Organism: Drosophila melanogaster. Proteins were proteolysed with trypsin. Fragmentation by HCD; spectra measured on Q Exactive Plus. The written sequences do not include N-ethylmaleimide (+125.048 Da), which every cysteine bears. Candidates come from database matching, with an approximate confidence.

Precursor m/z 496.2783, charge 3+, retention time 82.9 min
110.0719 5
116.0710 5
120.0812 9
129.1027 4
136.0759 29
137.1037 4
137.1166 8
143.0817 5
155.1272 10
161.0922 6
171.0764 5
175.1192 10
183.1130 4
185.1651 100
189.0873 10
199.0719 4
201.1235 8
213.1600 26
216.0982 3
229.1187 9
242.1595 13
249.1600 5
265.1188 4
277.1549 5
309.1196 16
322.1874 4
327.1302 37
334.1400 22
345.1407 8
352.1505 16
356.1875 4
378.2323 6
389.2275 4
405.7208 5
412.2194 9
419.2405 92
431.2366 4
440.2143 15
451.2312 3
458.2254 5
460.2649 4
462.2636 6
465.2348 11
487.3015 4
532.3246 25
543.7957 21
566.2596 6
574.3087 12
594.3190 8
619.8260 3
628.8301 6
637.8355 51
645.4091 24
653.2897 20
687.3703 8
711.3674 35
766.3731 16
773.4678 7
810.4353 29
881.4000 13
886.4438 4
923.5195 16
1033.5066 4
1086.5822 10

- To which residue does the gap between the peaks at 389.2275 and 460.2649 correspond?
  Spacing 71.0374 -> alanine (A), residue mass 71.0371.

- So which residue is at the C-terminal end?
  K = lysine.

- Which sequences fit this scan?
  LVSTYLVHNAFSK(+8) (confidence 0.99)

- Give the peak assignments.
  110.07 [H immonium], 120.08 [F immonium], 136.08 [Y immonium], 137.12 [y1-H2O], 155.13 [y1], 161.09 [internal ST-CO], 171.08 [internal ST-H2O], 185.17 [a2], 189.09 [internal ST], 213.16 [b2], 242.16 [y2], 249.16 [internal YL-CO], 265.12 [internal TY], 277.15 [internal YL], 334.14 [internal STY-H2O], 352.15 [internal STY], 356.19 [y6++], 389.23 [y3], 405.72 [y7++], 460.26 [y4], 462.26 [y8++], 465.23 [internal STYL], 543.80 [y9++], 574.31 [y5], 594.32 [y10++], 628.83 [y11-H2O++], 637.84 [y11++], 687.37 [y12++], 711.37 [y6], 810.44 [y7], 923.52 [y8], 1086.58 [y9]

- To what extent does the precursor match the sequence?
  A theoretical m/z of 496.2763 puts the error at +4.0 ppm.